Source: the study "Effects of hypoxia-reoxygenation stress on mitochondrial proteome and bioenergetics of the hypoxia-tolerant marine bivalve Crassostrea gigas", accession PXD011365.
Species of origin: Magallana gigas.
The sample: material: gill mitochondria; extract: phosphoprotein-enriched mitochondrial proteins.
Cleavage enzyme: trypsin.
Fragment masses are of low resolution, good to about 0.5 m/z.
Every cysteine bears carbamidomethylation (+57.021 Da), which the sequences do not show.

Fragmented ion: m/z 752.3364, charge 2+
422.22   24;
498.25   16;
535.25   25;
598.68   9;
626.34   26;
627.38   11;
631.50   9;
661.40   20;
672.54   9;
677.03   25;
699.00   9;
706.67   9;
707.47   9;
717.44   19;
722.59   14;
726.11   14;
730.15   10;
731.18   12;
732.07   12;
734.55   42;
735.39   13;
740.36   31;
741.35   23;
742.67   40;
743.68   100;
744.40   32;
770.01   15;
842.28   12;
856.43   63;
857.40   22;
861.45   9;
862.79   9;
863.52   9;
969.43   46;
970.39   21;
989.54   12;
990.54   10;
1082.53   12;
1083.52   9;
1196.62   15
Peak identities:
- parent-H2O++, 743.68
- y(6), 856.43
- y(7), 969.43
- y(4), 626.34
- b(4), 535.25
- b(3), 422.22
- y(5), 741.35
- y(6) M+1, 857.40
- y(7) M+1, 970.39
- y(3), 498.25
- y(9), 1196.62
- y(8), 1082.53
- b(8)-NH3, 989.54
- y(4) M+1, 627.38
- y(8) M+1, 1083.52
- y(10)++, 672.54
- b(7)-NH3, 861.45
Proposed peptide: CFNLIDDKYCR (prob. 0.99)
Modified residues: only the fixed ones | Molecular formula: C64H98N18O20S2 | Monoisotopic mass: 1502.6646 Da | Mass error: -4.2 ppm | Backbone bonds with an ion: 8 of 10 | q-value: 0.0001 | Residues the ladder does not order: Y9-R11